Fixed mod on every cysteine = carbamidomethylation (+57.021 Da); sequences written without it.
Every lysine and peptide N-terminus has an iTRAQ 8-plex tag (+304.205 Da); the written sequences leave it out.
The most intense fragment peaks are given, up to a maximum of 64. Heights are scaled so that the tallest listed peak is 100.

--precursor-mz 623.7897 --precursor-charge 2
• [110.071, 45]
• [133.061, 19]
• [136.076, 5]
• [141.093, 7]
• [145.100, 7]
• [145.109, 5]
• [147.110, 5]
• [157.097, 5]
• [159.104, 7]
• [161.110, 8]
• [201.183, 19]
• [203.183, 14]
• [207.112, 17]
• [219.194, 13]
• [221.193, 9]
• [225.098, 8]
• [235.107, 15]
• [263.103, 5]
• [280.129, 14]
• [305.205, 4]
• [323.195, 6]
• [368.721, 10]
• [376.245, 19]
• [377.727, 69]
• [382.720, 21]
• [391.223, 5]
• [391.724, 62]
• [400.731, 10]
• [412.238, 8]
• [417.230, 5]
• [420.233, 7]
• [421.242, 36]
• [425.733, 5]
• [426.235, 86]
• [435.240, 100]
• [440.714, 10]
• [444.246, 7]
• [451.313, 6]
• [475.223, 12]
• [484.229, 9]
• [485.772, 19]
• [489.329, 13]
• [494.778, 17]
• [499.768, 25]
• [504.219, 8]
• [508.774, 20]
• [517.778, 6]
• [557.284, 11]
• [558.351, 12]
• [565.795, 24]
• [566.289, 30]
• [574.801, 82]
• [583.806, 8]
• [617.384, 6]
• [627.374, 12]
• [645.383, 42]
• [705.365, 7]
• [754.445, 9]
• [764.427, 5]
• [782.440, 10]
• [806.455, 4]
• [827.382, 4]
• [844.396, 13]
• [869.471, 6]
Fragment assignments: 110.071 (immonium H), 133.061 (y(1)), 207.112 (int. SF-CO), 225.098 (int. SH), 235.107 (int. SF), 263.103 (y(2)-NH3), 280.129 (y(2)), 376.245 (b(1)), 391.724 (b(5)-H3PO4++), 435.240 (b(6)-H3PO4++), 440.714 (b(5)++), 475.223 (b(6)-H2O++), 484.229 (b(6)++), 489.329 (b(2)), 504.219 (y(4)), 508.774 (b(7)-H3PO4++), 558.351 (b(3)-H3PO4), 574.801 (p-H3PO4++), 645.383 (b(4)-H3PO4), 782.440 (b(5)-H3PO4), 869.471 (b(6)-H3PO4)
Sequence: ALS[+79.9663]SHSFN
Match confidence: 60%
Alternatives: ALSS[+79.9663]HSFN (confidence 35%)
Observed mass: 1245.565 Da

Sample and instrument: Species: Phaeodactylum tricornutum. Conditions of this sample: material: cells; fraction: fraction 1. Spectra from LTQ Orbitrap Velos.